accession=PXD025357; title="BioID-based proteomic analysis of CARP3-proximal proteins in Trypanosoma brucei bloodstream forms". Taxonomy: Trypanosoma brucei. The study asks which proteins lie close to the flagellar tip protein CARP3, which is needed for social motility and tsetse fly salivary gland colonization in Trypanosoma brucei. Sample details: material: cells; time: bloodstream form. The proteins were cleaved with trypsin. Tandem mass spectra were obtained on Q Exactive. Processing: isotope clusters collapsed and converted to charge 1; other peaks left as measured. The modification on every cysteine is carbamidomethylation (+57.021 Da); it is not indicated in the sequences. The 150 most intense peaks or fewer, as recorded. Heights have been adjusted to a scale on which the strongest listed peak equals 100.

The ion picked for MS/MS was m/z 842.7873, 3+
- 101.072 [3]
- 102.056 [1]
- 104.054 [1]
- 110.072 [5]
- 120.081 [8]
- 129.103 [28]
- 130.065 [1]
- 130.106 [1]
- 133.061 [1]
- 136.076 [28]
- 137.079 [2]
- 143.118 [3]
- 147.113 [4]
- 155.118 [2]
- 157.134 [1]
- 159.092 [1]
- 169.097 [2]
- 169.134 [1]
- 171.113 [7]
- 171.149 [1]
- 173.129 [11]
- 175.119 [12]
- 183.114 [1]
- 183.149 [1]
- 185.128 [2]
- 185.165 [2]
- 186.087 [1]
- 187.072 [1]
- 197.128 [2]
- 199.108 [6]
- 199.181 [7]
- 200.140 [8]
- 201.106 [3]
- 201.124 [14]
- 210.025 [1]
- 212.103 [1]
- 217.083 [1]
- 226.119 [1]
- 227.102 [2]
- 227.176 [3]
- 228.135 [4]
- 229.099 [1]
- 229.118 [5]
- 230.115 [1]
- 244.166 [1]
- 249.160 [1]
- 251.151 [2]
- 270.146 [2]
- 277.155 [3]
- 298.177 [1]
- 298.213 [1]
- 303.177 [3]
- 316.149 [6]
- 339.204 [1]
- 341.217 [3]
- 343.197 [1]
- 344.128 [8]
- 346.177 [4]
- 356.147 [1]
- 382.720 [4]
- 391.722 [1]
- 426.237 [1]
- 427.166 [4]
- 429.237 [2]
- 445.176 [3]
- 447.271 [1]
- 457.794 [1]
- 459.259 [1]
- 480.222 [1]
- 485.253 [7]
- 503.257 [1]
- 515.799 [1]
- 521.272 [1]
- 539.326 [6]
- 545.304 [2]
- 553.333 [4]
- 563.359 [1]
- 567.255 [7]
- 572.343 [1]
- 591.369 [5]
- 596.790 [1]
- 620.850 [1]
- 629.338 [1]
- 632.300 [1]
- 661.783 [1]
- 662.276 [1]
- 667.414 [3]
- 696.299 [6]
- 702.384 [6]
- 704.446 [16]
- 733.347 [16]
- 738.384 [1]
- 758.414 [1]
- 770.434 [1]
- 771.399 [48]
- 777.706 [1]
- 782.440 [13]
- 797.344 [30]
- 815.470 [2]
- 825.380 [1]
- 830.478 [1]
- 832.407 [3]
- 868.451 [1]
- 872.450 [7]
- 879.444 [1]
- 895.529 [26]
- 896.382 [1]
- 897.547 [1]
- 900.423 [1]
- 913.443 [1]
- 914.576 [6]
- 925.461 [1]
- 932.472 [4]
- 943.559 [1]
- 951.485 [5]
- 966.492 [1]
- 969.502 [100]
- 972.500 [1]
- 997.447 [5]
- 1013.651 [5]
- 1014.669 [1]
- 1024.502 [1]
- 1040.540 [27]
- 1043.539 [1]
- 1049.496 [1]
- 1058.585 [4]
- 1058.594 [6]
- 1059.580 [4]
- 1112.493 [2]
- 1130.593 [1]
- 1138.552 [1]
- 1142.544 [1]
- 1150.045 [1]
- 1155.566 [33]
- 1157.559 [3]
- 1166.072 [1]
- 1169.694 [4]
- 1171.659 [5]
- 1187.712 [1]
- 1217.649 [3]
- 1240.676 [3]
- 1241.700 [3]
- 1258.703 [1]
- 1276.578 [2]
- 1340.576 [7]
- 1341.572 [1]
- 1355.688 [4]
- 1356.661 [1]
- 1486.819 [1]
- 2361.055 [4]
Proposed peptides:
#1 DLKPVTQLYLSIDAPTPEELQR	99%
Mods: none; Chemical formula: C113H184N28O37; Calculated monoisotopic mass: 2525.3377 Da; Precursor mass error: +0.9 ppm; Backbone bonds with an ion: 15 of 21; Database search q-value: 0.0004; Protein match: tRNA 4-demethylwyosine synthase (AdoMet-dependent) (Tb07.21H15.230, Q57XT3); Location: 581-602; Measured neutral mass: 2525.340 Da; Residues the ladder does not order: D1-L2, K3-V5, T6-Q7, P17-E18, E19-L20
Peak annotations: 175.12 y(1) | 303.18 y(2) | 545.30 y(4) | 771.40 y(6) | 872.45 y(7) | 969.50 y(8) | 485.25 y(8)^2 | 1040.54 y(9) | 1155.57 y(10) | 1355.69 y(12) | 229.12 b(2) | 553.33 b(5) | 782.44 b(7) | 391.72 b(7)^2 | 895.53 b(8) | 1058.59 b(9) | 1171.66 b(10) | 1258.70 b(11) | 1486.82 b(13) | 951.49 y(8)-H2O | 339.20 b(3)-H2O | 382.72 b(7)-H2O^2 | 620.85 b(11)-H2O^2 | 201.12 a(2) | 169.10 internal-AP | 169.13 internal-PV-CO | 171.11 internal-PT-CO | 187.07 internal-DA | 197.13 internal-PV | 199.11 internal-PT | 212.10 internal-TQ-H2O | 227.10 internal-PE | 230.12 internal-TQ | 249.16 internal-LY-CO | 270.15 internal-APT | 277.16 internal-LY | 298.18 internal-PVT | 316.15 internal-SID | 343.20 internal-TQL | 356.15 internal-PEE | 426.24 internal-PVTQ | 429.24 internal-LSID | 702.38 internal-PVTQLY | 101.07 Imm-Q | 102.06 Imm-E | 136.08 Imm-Y | 137.08 Imm-Y+i | 1059.58 b(9)+i